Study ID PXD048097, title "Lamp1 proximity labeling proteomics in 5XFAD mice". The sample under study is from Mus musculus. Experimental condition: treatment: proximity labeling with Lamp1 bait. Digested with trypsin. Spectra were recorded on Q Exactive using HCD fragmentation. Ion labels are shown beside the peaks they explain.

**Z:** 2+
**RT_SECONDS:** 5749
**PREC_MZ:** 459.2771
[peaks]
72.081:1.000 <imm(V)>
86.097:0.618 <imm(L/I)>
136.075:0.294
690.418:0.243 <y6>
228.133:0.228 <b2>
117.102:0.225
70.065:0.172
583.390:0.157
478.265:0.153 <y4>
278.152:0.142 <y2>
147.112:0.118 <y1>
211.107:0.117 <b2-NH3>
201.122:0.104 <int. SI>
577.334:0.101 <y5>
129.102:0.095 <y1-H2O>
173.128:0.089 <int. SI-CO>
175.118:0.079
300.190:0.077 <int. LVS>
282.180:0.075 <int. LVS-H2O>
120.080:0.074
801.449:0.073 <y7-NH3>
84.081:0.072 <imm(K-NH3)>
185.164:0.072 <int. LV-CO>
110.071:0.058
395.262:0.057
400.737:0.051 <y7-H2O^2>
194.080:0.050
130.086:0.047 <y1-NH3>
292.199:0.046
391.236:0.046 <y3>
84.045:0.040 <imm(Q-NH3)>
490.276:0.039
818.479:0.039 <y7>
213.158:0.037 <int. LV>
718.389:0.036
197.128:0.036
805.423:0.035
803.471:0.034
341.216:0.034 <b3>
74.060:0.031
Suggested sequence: VQLVSIMK
Estimated confidence: 99%
Next best: none found
Calculated mass: 916.5416 Da
Error: -2.1 ppm
Explained intensity: 72%
Cleavages seen: 7 of 7
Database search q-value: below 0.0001
Protein: Neurochondrin (Ncdn, Q9Z0E0)
Species: Mus musculus